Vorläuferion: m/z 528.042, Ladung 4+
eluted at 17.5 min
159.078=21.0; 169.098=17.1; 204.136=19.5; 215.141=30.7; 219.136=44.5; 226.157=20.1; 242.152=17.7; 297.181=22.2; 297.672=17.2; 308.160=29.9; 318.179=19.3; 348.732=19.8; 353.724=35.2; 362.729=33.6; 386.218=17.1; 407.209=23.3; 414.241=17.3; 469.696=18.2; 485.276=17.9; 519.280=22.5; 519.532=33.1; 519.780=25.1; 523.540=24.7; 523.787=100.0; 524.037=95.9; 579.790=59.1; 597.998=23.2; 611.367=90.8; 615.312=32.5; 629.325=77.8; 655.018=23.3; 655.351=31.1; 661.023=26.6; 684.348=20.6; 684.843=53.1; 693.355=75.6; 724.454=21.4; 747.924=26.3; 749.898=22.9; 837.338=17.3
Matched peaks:
y2 +GK 204.136
y3 +N 318.179
y6 +PAE 615.312
y6++ 308.160
y10++ 579.790
y11++ +V 629.325
y12++ +Q 693.355
y13++ +I 749.898
b3 +QRT 386.218
b5 +PK 611.367
b6 +I 724.454
b6++ 362.729
b12++ 747.924
b15+++ +PAE 597.998
b17+++ +NG 655.018
y12-H2O++ 684.348
y12-NH3++ 684.843
b5-H2O++ 297.181
b5-NH3++ 297.672
b6-H2O++ 353.724
prec-H2O++++ 523.540
prec-NH3++++ 523.787
internal PA 169.098
internal PK 226.157
internal IQ 242.152
internal YSR 407.209
prec-NH3++++ 13C 524.037
b17+++ 13C 655.351
Possible peptides:
1. QRTPKIQVYSRHPAENGK: 99%
Modified residues: none; Formula: C91H149N31O27; Calculated mass: 2108.1239 Da; Explained intensity: 78%; Cleavages seen: 9 of 17; Protein: Beta-2-microglobulin (B2M, P61769); Protein positions: 22-39; Organism: Homo sapiens; Neutral mass: 2108.139 Da

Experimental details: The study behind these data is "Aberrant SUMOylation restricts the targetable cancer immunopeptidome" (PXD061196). The biological source of the sample is Homo sapiens. Digestion: none; peptides measured without protease treatment. Instrument and fragmentation method: Q Exactive, HCD.